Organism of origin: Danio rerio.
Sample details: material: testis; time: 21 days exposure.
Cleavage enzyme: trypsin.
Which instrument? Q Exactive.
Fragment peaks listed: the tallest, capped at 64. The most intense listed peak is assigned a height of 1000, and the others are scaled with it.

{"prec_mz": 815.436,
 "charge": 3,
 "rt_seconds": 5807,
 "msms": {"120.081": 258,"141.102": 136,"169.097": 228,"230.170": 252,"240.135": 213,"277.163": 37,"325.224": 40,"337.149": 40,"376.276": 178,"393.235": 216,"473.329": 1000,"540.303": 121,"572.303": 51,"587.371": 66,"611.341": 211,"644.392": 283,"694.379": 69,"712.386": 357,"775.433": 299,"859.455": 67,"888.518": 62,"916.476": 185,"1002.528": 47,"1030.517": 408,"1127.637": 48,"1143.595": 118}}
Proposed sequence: (tmt)-YFATFGNLSSPAAIMGNPK(tmt)
Assignment confidence: 0.99
Modifications: a TMT 6/10/11-plex tag on the N-terminus and a TMT 6/10/11-plex tag on K19
Formula: C107[13C]8H176N24[15N]2O30S
Theoretical neutral mass: 2443.2975 Da
Intensity explained: 97%
Bonds covered: 15 of 18
Precursor neutral mass: 2443.286 Da
Fragment matches: 376.276 is y1 | 473.329 is y2 | 587.371 is y3 | 644.392 is y4 | 775.433 is y5 | 888.518 is y6 | 1127.637 is y9 | 393.235 is b1 | 540.303 is b2 | 611.341 is b3 | 712.386 is b4 | 859.455 is b5 | 916.476 is b6 | 1030.517 is b7 | 1143.595 is b8 | 694.379 is b4-H2O | 1002.528 is a7 | 141.102 is int(PA-CO) | 169.097 is int(PA) | 240.135 is int(PAA) | 120.081 is F immonium | 230.170 is whole tag